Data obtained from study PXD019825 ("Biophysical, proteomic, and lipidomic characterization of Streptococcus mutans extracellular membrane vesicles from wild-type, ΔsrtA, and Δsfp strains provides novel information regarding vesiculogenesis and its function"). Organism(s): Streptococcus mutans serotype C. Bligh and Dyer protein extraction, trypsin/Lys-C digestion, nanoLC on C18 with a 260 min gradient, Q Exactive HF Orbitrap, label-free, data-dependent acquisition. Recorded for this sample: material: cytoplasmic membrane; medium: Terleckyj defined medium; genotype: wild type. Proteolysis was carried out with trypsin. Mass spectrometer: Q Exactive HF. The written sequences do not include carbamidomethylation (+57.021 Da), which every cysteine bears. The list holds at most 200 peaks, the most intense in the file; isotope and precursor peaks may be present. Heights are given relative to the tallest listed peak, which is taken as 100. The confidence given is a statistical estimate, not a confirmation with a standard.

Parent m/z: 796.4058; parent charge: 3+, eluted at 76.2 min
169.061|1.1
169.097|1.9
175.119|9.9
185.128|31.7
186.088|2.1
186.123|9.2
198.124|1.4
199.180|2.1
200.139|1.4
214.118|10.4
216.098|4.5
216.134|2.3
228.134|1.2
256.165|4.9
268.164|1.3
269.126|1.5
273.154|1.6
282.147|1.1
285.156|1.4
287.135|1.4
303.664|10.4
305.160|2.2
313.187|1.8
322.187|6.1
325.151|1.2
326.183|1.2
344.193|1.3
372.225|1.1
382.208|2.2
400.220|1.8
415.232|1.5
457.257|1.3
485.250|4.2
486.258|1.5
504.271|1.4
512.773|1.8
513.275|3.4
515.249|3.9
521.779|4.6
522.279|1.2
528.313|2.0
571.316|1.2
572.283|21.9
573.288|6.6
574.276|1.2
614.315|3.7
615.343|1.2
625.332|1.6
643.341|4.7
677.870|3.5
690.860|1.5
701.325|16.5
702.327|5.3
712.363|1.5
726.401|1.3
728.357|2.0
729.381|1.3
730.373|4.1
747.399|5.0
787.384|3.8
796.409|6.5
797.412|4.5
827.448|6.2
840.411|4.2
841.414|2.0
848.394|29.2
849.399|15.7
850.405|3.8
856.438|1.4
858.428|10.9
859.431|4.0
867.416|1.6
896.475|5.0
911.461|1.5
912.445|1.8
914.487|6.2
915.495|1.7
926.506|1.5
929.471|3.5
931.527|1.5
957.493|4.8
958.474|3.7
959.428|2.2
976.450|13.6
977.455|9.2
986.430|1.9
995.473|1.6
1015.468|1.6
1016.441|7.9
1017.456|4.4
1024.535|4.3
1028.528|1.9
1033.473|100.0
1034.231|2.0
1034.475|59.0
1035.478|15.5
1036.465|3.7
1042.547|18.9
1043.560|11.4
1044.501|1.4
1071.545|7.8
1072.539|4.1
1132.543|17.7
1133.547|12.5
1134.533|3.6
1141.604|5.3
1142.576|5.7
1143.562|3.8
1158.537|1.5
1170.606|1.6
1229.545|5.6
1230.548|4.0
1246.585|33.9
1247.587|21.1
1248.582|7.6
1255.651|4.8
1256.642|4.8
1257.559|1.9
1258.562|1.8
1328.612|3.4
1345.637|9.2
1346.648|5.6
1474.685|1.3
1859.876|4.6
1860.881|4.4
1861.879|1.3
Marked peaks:
y1: 175.119
y2: 322.187
y3: 485.250
y4: 572.283
y5: 701.325
y6: 848.394
y7: 976.450
y8: 1033.473
y9: 1132.543
y10: 1246.585
y16: 1859.876
b2: 185.128
b3: 256.165
b4: 313.187
b5: 400.220
b6: 528.313
b10: 914.487
b11: 1042.547
b11^2: 521.779
b12^2: 571.316
b13: 1255.651
b14^2: 677.870
y2-NH3: 305.160
y7-NH3: 959.428
y8-H2O: 1015.468
y8-NH3: 1016.441
y10-NH3: 1229.545
y11-NH3: 1328.612
y12-H2O^2: 728.357
b5-H2O: 382.208
b10-H2O: 896.475
b11-H2O: 1024.535
b11-H2O^2: 512.773
a5: 372.225
precursor^3: 796.409
internal GQ: 186.088
internal VN-CO: 186.123
internal SK-H2O: 198.124
internal QV-CO: 200.139
internal VN: 214.118
internal SQ: 216.098
internal SK: 216.134
internal QV: 228.134
internal GSK: 273.154
internal VGQ: 285.156
internal AAGS: 287.135
internal AGSK: 344.193
internal PTTSQ: 515.249
internal PTTSQV: 614.315
y3 13C: 486.258
b11^2 13C: 522.279
y4 13C: 573.288
y5 13C: 702.327
y6 13C: 849.399
y6 13C2: 850.405
b10 13C: 915.495
y7 13C: 977.455
y8 13C: 1034.475
y8 13C2: 1035.478
y9 13C: 1133.547
y10-NH3 13C: 1230.548
y10 13C: 1247.587
y10 13C2: 1248.582
y16 13C: 1860.881
y16 13C2: 1861.879
Peptide candidates:
1. IAAGSKPTTSQVNVGQFESYFR - very strong
Calculated mass: 2386.1917 Da; Error: +1.6 ppm; Explained intensity: 75%; Cleavages seen: 17 of 21; From protein: DegV family protein (IGS65_008460, A0AAX1K1S5); Residues: 54-75